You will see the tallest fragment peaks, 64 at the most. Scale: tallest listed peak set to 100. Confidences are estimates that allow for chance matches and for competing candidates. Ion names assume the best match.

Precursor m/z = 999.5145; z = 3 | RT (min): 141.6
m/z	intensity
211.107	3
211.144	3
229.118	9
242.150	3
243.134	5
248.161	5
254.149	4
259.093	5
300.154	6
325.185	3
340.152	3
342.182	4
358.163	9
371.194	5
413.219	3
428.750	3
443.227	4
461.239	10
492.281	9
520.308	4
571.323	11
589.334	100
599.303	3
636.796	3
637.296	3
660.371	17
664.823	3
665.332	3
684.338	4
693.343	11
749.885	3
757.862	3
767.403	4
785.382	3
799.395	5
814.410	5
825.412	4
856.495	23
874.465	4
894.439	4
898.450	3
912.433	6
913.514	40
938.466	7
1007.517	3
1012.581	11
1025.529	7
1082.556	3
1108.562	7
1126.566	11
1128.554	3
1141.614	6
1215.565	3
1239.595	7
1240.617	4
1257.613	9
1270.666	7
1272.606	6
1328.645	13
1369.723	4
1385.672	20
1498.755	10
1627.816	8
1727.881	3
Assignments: 248.161: y2; 492.281: y4; 589.334: y5; 660.371: y6; 856.495: y8; 428.750: y8 2+; 913.514: y9; 1012.581: y10; 1141.614: y11; 571.323: y11 2+; 1270.666: y12; 1369.723: y13; 825.412: b8; 912.433: b9; 1025.529: b10; 1126.566: b11; 1257.613: b12; 1328.645: b13; 664.823: b13 2+; 1385.672: b14; 693.343: b14 2+; 1498.755: b15; 749.885: b15 2+; 1627.816: b16; 814.410: b16 2+; 894.439: b9-H2O; 1007.517: b10-H2O; 1108.562: b11-H2O; 1239.595: b12-H2O; 684.338: b14-H2O 2+; 211.107: internal-EV-H2O; 229.118: internal-EV; 242.150: internal-AGL; 243.134: internal-LE; 254.149: internal-VGP; 259.093: internal-EE; 300.154: internal-DAL; 325.185: internal-GPVA; 340.152: internal-EVE-H2O; 342.182: internal-PPF; 358.163: internal-EVE; 371.194: internal-AGLE; 413.219: internal-APPF; 443.227: internal-PPFT
Match: ISTDALSHSLTMAGLEVEEVGPVAPPFTK
Assignment confidence: near certain
Modifications: none
Chemical formula: C133H214N32O44S
Precursor error: +0.1 ppm
Taxon: Cupriavidus metallidurans
Precursor neutral mass: 2995.522 Da

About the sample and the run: Taxon: Cupriavidus metallidurans CH34. The protease here was trypsin. Setup: Orbitrap Exploris 480, HCD.